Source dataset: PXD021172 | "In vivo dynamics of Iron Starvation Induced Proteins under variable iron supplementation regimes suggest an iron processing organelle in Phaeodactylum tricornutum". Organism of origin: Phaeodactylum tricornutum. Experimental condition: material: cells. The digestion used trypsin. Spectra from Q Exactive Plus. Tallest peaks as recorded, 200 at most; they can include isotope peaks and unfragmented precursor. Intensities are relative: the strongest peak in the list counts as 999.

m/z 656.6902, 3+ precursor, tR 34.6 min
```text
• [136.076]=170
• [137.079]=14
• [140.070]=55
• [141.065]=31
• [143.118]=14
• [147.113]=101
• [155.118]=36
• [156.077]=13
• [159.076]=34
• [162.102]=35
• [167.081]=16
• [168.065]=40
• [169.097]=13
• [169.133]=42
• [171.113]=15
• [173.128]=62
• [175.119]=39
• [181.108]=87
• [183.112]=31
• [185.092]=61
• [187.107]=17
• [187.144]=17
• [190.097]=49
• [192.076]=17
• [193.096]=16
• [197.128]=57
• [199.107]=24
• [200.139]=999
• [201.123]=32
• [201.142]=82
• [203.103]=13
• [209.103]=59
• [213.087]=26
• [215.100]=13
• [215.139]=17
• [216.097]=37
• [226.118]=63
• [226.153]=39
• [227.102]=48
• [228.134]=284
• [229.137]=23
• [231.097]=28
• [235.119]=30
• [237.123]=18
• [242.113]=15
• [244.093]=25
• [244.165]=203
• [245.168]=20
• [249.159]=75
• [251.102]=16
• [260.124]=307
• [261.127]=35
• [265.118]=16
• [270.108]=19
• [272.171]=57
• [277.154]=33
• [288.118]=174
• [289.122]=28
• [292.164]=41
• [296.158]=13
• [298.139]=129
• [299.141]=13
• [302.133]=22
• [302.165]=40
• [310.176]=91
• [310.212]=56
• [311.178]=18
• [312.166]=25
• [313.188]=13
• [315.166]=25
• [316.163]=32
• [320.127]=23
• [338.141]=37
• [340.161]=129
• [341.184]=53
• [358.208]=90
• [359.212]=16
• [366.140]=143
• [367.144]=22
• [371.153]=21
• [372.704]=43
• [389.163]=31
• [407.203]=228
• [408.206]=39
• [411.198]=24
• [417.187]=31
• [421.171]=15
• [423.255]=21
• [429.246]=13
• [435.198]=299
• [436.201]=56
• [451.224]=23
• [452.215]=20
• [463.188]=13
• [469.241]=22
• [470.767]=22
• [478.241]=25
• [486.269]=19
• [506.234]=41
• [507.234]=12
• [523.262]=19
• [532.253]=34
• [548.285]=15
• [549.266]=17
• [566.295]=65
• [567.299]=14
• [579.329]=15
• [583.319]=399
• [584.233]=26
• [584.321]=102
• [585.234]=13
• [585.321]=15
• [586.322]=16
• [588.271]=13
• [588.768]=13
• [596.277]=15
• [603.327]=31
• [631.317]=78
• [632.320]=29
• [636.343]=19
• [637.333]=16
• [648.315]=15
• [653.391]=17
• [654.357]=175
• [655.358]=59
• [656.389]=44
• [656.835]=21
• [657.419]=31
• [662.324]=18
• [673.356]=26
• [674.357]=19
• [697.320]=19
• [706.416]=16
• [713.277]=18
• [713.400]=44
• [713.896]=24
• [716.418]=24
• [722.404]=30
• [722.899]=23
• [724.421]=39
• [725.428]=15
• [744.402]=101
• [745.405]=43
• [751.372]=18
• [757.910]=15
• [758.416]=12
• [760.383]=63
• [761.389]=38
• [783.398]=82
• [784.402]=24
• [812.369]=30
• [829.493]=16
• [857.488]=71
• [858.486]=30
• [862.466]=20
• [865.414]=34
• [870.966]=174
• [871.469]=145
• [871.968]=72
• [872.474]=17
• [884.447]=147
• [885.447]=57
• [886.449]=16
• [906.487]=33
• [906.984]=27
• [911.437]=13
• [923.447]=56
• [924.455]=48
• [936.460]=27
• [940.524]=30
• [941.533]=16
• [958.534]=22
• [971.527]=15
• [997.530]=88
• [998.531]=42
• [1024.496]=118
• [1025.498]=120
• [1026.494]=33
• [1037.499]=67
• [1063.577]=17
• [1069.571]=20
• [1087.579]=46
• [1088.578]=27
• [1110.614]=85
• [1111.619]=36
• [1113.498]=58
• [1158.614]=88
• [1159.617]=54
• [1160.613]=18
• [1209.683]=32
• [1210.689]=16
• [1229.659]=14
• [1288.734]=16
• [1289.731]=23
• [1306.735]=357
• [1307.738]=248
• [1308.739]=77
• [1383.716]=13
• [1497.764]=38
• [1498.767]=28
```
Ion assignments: 147.113 y1 +K | 244.165 y2 +P | 358.208 y3 +N | 486.269 y4 +Q | 583.319 y5 +P | 292.164 y5^2+ | 654.357 y6 +A | 783.398 y7 +E | 884.447 y8 +T | 997.530 y9 +L | 1110.614 y10 +L | 1209.683 y11 +V | 1306.735 y12 +P | 722.404 y13^2+ +H | 870.966 y16^2+ +PEA | 906.487 y17^2+ +A | 228.134 b2 +[Carbamidomethyl]-VA | 662.324 b6 | 971.527 b9 +PVL | 226.153 y2-H2O | 341.184 y3-NH3 | 469.241 y4-NH3 | 566.295 y5-NH3 | 637.333 y6-NH3 | 1288.734 y12-H2O | 713.400 y13-H2O^2+ | 200.139 a2 | 169.097 int(AP) | 169.133 int(PV-CO) | 181.108 int(AH-CO) | 187.144 int(LT-CO) | 197.128 int(PV) | 199.107 int(PE-CO) | 203.103 int(TE-CO) | 209.103 int(AH) | 213.087 int(TE-H2O) | 215.139 int(LT) | 226.118 int(PQ) | 227.102 int(PE) | 231.097 int(TE) | 235.119 int(HP) | 298.139 int(APE) | 302.133 int(TEA) | 310.212 int(PVL) | 340.161 int(PQN) | 411.198 int(APQN) | 435.198 int(PEAH) | 532.253 int(PEAHP) | 631.317 int(PEAHPV) | 201.142 a2 M+1 | 229.137 b2 M+1 | 245.168 y2 M+1 | 299.141 int(APE) M+1 | 359.212 y3 M+1 | 436.201 int(PEAH) M+1 | 567.299 y5-NH3 M+1 | 584.321 y5 M+1 | 585.321 y5 M+2 | 632.320 int(PEAHPV) M+1 | 655.358 y6 M+1 | 713.896 y13-H2O^2+ M+1 | 722.899 y13^2+ M+1 | 784.402 y7 M+1 | 871.469 y16^2+ M+1 | 871.968 y16^2+ M+2 | 872.474 y16^2+ M+3 | 885.447 y8 M+1 | 886.449 y8 M+2 | 906.984 y17^2+ M+1 | 998.531 y9 M+1 | 1111.619 y10 M+1 | 1210.689 y11 M+1 | 1289.731 y12-H2O M+1 | 1307.738 y12 M+1 | 1308.739 y12 M+2
Candidates, best first:
#1 [Carbamidomethyl]-VAPEAHPVLLTEAPQNPK [fairly high]
Modifications: carbamidomethylation on the N-terminus | Calculated mass: 1967.0476 Da | Share of listed intensity explained: 57% | Cleavages seen: 15 of 17 | Observed mass: 1967.049 Da | Order not shown by the fragments: P3-A5